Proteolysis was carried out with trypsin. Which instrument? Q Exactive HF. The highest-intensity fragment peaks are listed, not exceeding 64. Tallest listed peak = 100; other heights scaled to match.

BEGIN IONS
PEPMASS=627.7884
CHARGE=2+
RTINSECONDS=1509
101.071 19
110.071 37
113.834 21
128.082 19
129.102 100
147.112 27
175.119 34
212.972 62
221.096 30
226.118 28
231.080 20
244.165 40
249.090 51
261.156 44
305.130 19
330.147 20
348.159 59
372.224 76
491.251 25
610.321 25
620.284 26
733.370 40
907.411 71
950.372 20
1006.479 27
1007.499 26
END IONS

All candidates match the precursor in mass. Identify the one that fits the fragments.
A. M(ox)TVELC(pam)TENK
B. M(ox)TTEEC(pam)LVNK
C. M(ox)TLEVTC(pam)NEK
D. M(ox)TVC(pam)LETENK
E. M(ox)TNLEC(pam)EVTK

The answer is D.

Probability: 99%
Assigned peaks:
147.112 → y1
261.156 → y2
491.251 → y4
620.284 → y5
733.370 → y6
907.411 → y7
1006.479 → y8
249.090 → b2
348.159 → b3
129.102 → y1-H2O
231.080 → b2-H2O
330.147 → b3-H2O
221.096 → a2